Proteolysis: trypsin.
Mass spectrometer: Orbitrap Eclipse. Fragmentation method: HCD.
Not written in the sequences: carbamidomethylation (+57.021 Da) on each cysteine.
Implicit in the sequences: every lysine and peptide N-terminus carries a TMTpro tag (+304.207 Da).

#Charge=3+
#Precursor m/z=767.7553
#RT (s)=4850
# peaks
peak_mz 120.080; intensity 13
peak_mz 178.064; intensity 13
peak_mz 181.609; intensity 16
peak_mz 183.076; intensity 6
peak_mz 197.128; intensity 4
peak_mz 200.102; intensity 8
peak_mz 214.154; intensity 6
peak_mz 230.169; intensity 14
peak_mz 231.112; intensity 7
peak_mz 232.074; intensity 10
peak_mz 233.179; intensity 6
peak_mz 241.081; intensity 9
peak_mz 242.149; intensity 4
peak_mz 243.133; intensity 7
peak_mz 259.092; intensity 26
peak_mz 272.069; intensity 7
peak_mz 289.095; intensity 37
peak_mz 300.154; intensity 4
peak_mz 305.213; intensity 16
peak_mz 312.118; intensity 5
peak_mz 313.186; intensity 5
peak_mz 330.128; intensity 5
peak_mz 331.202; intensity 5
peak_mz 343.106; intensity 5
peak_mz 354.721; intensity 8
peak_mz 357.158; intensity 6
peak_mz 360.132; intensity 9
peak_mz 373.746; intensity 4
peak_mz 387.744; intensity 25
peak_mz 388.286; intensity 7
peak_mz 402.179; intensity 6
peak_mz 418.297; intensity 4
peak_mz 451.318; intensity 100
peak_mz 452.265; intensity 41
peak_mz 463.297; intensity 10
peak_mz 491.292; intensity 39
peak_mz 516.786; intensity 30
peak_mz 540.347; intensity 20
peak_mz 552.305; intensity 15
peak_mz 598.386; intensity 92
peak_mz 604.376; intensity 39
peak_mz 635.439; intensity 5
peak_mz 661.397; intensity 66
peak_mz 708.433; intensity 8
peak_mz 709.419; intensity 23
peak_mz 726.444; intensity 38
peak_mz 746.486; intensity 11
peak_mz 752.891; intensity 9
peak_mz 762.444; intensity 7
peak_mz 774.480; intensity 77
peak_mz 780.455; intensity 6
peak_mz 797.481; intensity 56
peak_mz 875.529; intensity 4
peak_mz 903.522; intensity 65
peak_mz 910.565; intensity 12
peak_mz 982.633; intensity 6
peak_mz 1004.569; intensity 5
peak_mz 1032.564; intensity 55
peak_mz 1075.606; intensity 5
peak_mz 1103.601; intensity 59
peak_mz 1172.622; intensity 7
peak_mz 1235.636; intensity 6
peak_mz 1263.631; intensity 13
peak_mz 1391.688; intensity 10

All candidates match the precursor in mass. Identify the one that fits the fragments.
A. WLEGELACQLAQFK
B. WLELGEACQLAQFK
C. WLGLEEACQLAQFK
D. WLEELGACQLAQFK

Option: C; peptide: WLGLEEACQLAQFK. b and y ions that find a matching peak: 11 for A, 12 for B, 14 for C and 11 for D.

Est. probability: 0.99
Annotation: 451.32 [y1+], 598.39 [y2+], 774.48 [b4+], 661.40 [b3+], 903.52 [b5+], 1103.60 [b7+], 797.48 [y4+], 1032.56 [b6+], 604.38 [b2+], 491.29 [b1+], 726.44 [y3+], 289.10 [internal CQ], 259.09 [internal EE], 709.42 [y3-NH3+], 305.21 [cleaved tag], 120.08 [Imm-F], 1263.63 [b8+], 910.57 [y5+], 746.49 [a4+], 232.07 [internal AC], 1391.69 [b9+], 463.30 [a1+], 360.13 [internal ACQ], 241.08 [internal EE-H2O], 200.10 [internal AQ], 708.43 [y3-H2O+], 243.13 [internal LE], 402.18 [internal CQL], 214.15 [internal QL-CO], 1235.64 [a8+], 780.46 [y4-NH3+], 330.13 [internal EEA], 312.12 [internal EEA-H2O], 1004.57 [a6+], 313.19 [internal QLA], 1075.61 [a7+], 242.15 [internal QL], 300.15 [internal GLE], 875.53 [a5+]